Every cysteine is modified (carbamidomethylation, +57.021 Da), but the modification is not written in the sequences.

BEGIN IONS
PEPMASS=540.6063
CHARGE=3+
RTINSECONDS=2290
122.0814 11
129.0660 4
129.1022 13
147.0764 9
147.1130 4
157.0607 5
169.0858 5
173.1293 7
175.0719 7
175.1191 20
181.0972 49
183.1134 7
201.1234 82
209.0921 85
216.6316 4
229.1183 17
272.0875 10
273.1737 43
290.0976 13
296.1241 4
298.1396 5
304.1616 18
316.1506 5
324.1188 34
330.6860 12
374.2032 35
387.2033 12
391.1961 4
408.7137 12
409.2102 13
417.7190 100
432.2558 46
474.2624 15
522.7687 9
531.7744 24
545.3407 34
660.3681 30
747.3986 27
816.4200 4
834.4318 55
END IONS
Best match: EVDTLDISSIRDTR (probable, 90%)
Monoisotopic mass: 1618.8162 Da
Intensity explained: 52%
Bonds covered: 8 of 13
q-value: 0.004
From protein: 1-phosphatidylinositol 4,5-bisphosphate phosphodiesterase beta-3 (Plcb3, P51432)
Termini: one end was not made by the enzyme
Residues whose order the peaks leave open: E1-V2, D3-L5, I10-R11, D12-T13
Ion assignments: 417.7190 is y7++ | 201.1234 is a2 | 834.4318 is y7 | 374.2032 is y6++ | 660.3681 is y5 | 747.3986 is y6 | 531.7744 is y9++ | 175.1191 is y1 | 229.1183 is b2 | 474.2624 is y8++ | 409.2102 is y7-NH3++ | 330.6860 is y5++ | 408.7137 is y7-H2O++ | 522.7687 is y9-H2O++ | 316.1506 is a3 | 391.1961 is y3 | 816.4200 is y7-H2O

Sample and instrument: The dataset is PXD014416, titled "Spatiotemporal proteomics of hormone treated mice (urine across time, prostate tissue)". Source species: Mus musculus. The peptides result from digestion with trypsin. MS instrument: Q Exactive | fragmentation: HCD.